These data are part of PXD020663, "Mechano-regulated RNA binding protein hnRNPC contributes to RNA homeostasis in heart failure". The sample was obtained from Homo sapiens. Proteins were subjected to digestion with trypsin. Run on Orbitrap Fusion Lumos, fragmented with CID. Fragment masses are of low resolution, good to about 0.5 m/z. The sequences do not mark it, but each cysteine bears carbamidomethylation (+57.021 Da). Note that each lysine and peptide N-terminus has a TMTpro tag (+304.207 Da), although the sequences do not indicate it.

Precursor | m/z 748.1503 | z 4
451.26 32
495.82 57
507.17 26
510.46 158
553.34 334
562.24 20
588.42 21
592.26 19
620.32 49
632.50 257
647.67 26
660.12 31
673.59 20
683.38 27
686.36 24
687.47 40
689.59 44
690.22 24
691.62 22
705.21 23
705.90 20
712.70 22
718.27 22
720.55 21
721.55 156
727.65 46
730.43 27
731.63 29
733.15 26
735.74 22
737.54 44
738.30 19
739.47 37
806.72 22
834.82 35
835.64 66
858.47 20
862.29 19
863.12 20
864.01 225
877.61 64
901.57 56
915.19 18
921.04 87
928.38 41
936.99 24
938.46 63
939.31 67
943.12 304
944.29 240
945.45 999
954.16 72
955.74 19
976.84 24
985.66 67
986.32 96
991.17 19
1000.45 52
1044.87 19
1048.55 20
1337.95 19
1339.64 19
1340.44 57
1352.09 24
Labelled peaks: 510.46 (y6 2+) | 632.50 (y8 2+ +ED) | 943.12 (y13 2+) | 1000.45 (y14 2+ +D) | 588.42 (b3 +LGL) | 553.34 (b7 2+) | 864.01 (b12 2+) | 986.32 (b14 2+ +ED)
Suggested sequence: LGLMRDDTIYEDEDVKEAIR, near certain, 99%
Mods: only the fixed ones | Molecular formula: C117[13C]14H215N29[15N]4O43S | Error: -0.1 ppm | Share of listed intensity explained: 31% | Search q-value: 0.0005 | From protein: Cytochrome b-c1 complex subunit 7 (UQCRB, P14927) | Position in protein: 30-49 | Measured neutral mass: 2988.572 Da